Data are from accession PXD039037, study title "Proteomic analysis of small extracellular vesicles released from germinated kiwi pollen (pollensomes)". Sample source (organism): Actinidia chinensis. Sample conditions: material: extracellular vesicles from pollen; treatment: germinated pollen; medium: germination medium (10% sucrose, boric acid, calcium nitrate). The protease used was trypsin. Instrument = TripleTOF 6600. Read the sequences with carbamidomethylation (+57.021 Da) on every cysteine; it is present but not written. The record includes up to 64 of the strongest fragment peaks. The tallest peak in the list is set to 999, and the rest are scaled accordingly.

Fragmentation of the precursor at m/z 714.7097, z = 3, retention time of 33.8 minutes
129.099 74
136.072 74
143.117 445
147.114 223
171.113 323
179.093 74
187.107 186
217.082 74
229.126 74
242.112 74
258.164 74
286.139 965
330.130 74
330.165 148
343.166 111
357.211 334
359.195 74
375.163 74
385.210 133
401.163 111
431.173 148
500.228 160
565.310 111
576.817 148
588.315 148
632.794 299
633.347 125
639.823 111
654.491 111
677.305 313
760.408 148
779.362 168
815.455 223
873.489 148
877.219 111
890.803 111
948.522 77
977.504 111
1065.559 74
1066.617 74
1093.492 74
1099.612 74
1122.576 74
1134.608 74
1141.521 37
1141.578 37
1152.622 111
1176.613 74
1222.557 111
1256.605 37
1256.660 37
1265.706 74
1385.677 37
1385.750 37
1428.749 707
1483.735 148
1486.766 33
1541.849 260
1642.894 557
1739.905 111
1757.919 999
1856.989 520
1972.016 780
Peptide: GLDVDTLYISHIQVNQAQK [likely]; else GLDVESLYISHIQVNQAQK [unlikely]
Peak labels (top candidate):
| m/z | ion |
|---|---|
| 143.117 | a2 |
| 147.114 | y1 |
| 171.113 | b2 |
| 217.082 | internal DT |
| 229.126 | y4-17(2+) |
| 286.139 | b3 |
| 330.130 | internal DVD |
| 330.165 | internal DTL |
| 357.211 | a4 |
| 385.210 | b4 |
| 500.228 | b5 |
| 576.817 | y10(2+) |
| 588.315 | y5 |
| 633.347 | y11(2+) |
| 977.504 | y17-18(2+) |
| 1065.559 | y9 |
| 1134.608 | y10-18 |
| 1152.622 | y10 |
| 1265.706 | y11 |
| 1428.749 | y12 |
| 1541.849 | y13 |
| 1642.894 | y14 |
| 1739.905 | y15-18 |
| 1757.919 | y15 |
| 1856.989 | y16 |
| 1972.016 | y17 |